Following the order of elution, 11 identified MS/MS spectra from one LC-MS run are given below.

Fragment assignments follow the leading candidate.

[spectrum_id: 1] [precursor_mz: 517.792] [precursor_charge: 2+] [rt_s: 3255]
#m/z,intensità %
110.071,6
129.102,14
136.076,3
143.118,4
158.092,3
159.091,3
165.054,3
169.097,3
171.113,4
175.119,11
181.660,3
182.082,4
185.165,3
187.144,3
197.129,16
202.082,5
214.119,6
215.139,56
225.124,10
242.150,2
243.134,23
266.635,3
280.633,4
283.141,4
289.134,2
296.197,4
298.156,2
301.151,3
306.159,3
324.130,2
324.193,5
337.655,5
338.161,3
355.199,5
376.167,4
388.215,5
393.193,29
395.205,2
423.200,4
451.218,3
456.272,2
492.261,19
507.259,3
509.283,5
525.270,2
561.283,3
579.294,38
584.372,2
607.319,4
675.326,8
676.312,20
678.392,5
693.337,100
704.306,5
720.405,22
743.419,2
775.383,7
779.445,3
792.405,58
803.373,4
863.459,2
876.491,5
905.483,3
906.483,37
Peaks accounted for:
182.082 y1
451.218 y4
607.319 y5
720.405 y6
906.483 y7
584.372 b4
298.156 b2-NH3
509.283 precursor-NH3++
136.076 imm Y
159.091 imm W
Best match: KWLRPTAY (very likely, 90%)
Modifications: none
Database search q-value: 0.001
Protein: Possible iron-regulated short-chain dehydrogenase/reductase (Rv3224, O05842)
Residues: 155-162
Taxon: Mycobacterium tuberculosis
Specificity: one end was not made by the enzyme

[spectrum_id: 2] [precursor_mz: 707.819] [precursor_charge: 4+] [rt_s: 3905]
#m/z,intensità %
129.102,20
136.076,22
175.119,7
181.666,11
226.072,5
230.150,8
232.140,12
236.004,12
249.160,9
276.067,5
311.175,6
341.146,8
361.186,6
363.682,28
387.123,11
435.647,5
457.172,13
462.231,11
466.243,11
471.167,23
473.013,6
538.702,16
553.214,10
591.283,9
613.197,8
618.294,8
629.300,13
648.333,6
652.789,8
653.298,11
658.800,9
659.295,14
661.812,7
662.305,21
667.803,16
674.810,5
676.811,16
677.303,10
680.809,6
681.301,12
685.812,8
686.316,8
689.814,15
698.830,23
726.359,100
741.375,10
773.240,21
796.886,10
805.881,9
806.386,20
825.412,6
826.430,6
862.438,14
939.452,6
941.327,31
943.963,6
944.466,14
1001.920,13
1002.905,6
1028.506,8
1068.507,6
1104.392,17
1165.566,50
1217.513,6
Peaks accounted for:
175.119 y1
466.243 y3
629.300 y4
726.359 y5
363.682 y5++
825.412 y6
1068.507 y8
1165.566 y9
741.375 y12++
805.881 y13++
862.438 y14++
943.963 y15++
276.067 b2
613.197 b5
773.240 b6
387.123 b6++
435.647 b7++
941.327 b8
471.167 b8++
1104.392 b9
1001.920 b17++
796.886 y13-H2O++
230.150 internal-TK
311.175 internal-NVP
341.146 internal-PEN
136.076 imm Y
806.386 y13++ 13C
944.466 y15++ 13C
Best match: C[Carbamidomethyl]DAEHC[Carbamidomethyl]PAYLESTKPENVPYYQR via the M+1 peak (near certain, 99%)
Modifications: carbamidomethylation on C1 and carbamidomethylation on C6
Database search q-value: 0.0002
Protein: GCN5-related N-acetyltransferase (Rv0133, P96810)
Residues: 153-175
Taxon: Mycobacterium tuberculosis

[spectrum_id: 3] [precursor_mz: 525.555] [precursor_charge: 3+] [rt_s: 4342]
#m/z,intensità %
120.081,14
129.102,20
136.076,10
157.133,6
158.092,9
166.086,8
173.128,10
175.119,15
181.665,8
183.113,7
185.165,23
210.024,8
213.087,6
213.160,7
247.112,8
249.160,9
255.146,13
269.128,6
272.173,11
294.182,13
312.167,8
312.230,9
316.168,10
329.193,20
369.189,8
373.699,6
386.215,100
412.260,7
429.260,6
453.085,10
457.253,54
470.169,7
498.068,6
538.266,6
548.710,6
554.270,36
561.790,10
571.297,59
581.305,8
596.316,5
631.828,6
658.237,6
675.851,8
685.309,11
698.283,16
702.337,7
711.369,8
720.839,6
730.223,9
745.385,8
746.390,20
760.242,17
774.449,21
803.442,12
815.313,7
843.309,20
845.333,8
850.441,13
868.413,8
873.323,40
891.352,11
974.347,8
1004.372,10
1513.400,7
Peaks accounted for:
175.119 y1
272.173 y2
329.193 y3
386.215 y4
457.253 y5
571.297 y6
702.337 y7
213.160 b2
760.242 b6
873.323 b7
1004.372 b8
158.092 y1-NH3
255.146 y2-NH3
312.167 y3-NH3
369.189 y4-NH3
554.270 y6-NH3
685.309 y7-NH3
185.165 a2
845.333 a7
136.076 imm Y
Best match: IVESYDLMNAGGPR with an iron(III) ion in place of three protons (+52.911 Da); the site is not settled (very likely, 90%)
Protein: 3-oxoacyl-[acyl-carrier-protein] synthase 1 (kasA, P9WQD9)
Residues: 122-135
Taxon: Mycobacterium tuberculosis

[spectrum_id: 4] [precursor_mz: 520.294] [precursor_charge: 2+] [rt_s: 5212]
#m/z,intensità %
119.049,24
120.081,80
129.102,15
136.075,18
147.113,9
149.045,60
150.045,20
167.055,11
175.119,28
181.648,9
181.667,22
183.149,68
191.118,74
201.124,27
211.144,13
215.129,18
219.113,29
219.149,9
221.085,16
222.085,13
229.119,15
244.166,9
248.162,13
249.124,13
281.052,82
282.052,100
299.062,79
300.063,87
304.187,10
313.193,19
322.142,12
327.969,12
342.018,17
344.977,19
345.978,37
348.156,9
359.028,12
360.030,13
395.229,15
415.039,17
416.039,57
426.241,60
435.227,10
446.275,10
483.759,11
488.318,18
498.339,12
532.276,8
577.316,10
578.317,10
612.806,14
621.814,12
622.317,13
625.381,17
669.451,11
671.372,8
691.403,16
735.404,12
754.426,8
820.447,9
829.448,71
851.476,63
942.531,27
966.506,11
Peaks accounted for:
147.113 y1
248.162 y2
395.229 y3
671.372 y5
829.448 y7
942.531 y8
211.144 b2
532.276 b5
129.102 y1-H2O
183.149 a2
322.142 internal-SAY
435.227 internal-LSAY
120.081 imm F
136.075 imm Y
Best match: PLSAYLFTK (very likely, 90%)
Modifications: none
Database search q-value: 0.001
Protein: Aldehyde dehydrogenase (Rv0147, P96824)
Residues: 410-418
Taxon: Mycobacterium tuberculosis

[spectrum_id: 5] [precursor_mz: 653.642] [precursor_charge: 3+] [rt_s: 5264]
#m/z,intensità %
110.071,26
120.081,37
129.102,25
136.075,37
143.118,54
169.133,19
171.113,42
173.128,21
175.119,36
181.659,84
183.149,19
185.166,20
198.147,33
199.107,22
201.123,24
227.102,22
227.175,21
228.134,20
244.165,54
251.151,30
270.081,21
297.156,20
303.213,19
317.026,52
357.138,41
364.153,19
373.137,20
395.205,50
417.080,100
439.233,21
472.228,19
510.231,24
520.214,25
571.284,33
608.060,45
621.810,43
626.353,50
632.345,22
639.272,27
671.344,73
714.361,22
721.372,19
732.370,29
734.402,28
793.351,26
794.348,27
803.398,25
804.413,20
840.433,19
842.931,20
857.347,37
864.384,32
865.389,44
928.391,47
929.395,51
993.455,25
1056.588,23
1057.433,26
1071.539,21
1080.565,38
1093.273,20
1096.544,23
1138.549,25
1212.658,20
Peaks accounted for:
175.119 y1
395.205 y3
510.231 y4
639.272 y5
857.347 y7
928.391 y8
732.370 b7
803.398 b8
793.351 y7-CH4SO
864.384 y8-CH4SO
520.214 y9-NH3++
297.156 b3-H2O
714.361 b7-H2O
120.081 imm F
136.075 imm Y
794.348 y7-CH4SO 13C
865.389 y8-CH4SO 13C
929.395 y8 13C
Best match: NTVQFAAAVQAAM[Oxidation]EDGYR via the M+1 peak (very likely, 90%)
Modifications: oxidation on M13
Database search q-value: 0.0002
Protein: Probable multifunctional mycocerosic acid synthase membrane-associated Mas (mas, I6Y231)
Residues: 779-796
Taxon: Mycobacterium tuberculosis

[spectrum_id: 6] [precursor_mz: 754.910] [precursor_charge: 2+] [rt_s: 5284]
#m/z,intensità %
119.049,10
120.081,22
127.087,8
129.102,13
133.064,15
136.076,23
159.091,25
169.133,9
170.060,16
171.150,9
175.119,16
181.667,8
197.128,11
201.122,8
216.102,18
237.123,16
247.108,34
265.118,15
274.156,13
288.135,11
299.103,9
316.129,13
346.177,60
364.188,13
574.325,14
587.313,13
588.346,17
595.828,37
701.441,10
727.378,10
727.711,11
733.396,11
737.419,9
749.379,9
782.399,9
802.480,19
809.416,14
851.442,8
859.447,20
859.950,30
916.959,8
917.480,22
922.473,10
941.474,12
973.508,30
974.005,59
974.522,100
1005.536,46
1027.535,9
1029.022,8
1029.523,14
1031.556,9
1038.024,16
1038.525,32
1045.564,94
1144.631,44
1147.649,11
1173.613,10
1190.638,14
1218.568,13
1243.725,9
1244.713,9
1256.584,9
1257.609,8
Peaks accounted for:
175.119 y1
588.346 y6
802.480 y8
974.522 y10
1045.564 y11
1144.631 y12
265.118 b2
364.188 b3
247.108 b2-H2O
346.177 b3-H2O
1173.613 b12-H2O
237.123 a2
136.076 imm Y
Best match: YTVVAGDTLSALAAR via the M+1 peak (near certain, 99%)
Modifications: none
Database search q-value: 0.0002
Protein: Esterase Rv1288 (Rv1288, P9WM39)
Residues: 107-121
Taxon: Mycobacterium tuberculosis

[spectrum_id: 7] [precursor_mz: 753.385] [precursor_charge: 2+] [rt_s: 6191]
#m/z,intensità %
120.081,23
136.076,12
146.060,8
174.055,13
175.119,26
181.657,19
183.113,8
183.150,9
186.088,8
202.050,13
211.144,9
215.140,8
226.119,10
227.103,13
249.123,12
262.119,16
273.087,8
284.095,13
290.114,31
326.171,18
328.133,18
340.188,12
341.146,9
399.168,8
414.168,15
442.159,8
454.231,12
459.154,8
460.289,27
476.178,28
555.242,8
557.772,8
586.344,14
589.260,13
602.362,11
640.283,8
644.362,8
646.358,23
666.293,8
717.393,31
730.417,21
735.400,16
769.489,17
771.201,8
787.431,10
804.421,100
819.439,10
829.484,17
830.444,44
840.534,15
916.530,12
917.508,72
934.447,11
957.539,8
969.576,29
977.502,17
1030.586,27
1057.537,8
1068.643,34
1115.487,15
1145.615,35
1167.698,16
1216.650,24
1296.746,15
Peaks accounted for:
175.119 y1
460.289 y4
646.358 y6
717.393 y7
804.421 y8
917.508 y9
1030.586 y10
1145.615 y11
1216.650 y12
290.114 b2
476.178 b4
589.260 b5
262.119 a2
Best match: W[Dioxidation]AADLLSAADALTR (very likely, 90%)
Modifications: dioxidation on W1
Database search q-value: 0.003
Protein: Probable transcriptional regulatory protein (Rv2989, O53238)
Residues: 218-231
Taxon: Mycobacterium tuberculosis

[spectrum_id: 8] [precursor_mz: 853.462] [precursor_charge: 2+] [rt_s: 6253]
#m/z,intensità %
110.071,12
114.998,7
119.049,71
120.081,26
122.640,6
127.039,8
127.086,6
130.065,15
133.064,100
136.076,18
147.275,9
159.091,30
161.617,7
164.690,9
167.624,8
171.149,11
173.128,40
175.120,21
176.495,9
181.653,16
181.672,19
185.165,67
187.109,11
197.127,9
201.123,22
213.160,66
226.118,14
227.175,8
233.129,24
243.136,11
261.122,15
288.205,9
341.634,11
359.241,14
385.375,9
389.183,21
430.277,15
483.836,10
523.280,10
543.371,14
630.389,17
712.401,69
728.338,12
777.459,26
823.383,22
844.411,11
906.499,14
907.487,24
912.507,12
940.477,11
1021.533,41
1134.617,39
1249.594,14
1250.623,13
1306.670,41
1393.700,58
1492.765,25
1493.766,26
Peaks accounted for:
175.120 y1
288.205 y2
359.241 y3
430.277 y4
543.371 y5
630.389 y6
777.459 y7
906.499 y8
1021.533 y9
1134.617 y10
1306.670 y12
1393.700 y13
1492.765 y14
213.160 b2
185.165 a2
120.081 imm F
1493.766 y14 13C
Best match: IVVSGDLDEFSIAALR via the M+1 peak (near certain, 99%)
Modifications: none
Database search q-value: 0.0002
Protein: Nicotinate phosphoribosyltransferase pncB1 (pncB1, P9WJI9)
Residues: 299-314
Taxon: Mycobacterium tuberculosis

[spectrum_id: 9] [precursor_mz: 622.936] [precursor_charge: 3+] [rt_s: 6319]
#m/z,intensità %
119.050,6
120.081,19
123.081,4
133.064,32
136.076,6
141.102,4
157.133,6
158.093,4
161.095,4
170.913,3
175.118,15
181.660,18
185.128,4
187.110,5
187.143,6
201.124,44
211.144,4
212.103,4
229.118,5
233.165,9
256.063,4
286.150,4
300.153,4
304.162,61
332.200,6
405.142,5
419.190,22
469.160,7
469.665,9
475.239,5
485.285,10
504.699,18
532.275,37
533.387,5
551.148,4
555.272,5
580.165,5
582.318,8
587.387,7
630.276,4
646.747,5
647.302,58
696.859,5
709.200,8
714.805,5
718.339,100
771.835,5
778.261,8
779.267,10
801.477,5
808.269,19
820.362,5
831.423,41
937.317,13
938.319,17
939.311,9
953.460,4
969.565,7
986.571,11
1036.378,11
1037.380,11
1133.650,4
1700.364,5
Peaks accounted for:
175.118 y1
304.162 y2
419.190 y3
532.275 y4
647.302 y5
718.339 y6
831.423 y7
229.118 b2
808.269 b7
937.317 b8
1036.378 b9
158.093 y1-NH3
286.150 y2-H2O
630.276 y5-NH3
201.124 a2
157.133 internal-LA-CO
185.128 internal-LA
211.144 internal-IP
212.103 internal-PN
300.153 internal-LAD
709.200 internal-PNISD[Cation:Fe]E
1037.380 b9 13C
Best match: DIPNISDEVLADLDER with an iron(III) ion in place of three protons (+52.911 Da) (unlocalised) (very likely, 90%)
Protein: DNA-directed RNA polymerase subunit beta (rpoB, P9WGY9)
Residues: 772-787
Taxon: Mycobacterium tuberculosis

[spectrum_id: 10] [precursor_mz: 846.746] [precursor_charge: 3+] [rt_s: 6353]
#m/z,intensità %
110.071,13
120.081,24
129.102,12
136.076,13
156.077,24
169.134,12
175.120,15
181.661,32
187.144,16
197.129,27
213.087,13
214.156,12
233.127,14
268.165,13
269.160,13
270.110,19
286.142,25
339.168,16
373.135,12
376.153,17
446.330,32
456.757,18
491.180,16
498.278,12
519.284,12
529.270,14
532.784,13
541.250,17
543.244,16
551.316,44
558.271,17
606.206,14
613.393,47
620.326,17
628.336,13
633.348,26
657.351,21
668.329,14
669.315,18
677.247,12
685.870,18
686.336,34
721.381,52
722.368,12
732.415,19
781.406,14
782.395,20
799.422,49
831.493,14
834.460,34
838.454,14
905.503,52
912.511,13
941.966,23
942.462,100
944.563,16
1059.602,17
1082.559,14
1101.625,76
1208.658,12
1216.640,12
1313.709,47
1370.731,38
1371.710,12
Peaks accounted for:
156.077 y1
269.160 y2
633.348 y6
732.415 y7
831.493 y8
944.563 y9
1059.602 y10
941.966 y17++
286.142 b3
543.244 b6
339.168 b4-H2O
110.071 imm H
120.081 imm F
136.076 imm Y
Best match: VADAEGIPYDDDAFDLVVGHAVLH (very likely, 90%)
Modifications: none
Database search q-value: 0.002
Protein: Conserved protein (Rv3038c, I6YAZ1)
Residues: 132-155
Taxon: Mycobacterium tuberculosis
Specificity: one end was not made by the enzyme

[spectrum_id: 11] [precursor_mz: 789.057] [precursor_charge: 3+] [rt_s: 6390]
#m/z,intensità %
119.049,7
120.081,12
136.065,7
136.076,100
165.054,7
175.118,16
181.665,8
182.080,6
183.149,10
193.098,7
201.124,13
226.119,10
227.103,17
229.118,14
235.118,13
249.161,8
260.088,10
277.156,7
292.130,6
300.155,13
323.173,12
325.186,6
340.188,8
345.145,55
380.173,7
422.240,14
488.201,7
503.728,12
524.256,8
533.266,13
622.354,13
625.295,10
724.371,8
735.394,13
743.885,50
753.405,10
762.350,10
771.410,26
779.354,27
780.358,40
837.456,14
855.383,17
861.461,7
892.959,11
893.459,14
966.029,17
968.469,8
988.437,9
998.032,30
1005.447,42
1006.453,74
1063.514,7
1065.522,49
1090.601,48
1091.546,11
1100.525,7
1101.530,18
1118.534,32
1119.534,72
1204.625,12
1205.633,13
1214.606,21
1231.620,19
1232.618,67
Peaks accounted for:
175.118 y1
625.295 y5
855.383 y7
968.469 y8
1065.522 y9
533.266 y9++
743.885 y13++
292.130 b3
193.098 a2
323.173 internal-PPQ
325.186 internal-PQV
422.240 internal-PPQV
120.081 imm F
136.076 imm Y
Best match: GYAYFLYPPQVPLTETAYDR via the M+1 peak (very likely, 90%)
Modifications: none
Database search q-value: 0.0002
Protein: Transcription-repair-coupling factor (mfd, P9WMQ5)
Residues: 958-977
Taxon: Mycobacterium tuberculosis

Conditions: The sample analysed here came from Mycobacterium tuberculosis H37Rv. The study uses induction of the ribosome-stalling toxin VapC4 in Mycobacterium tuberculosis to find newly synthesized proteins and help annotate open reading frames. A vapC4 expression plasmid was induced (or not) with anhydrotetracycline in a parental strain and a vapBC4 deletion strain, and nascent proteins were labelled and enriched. Protein digestion was performed with trypsin. Instrument used: Orbitrap Eclipse.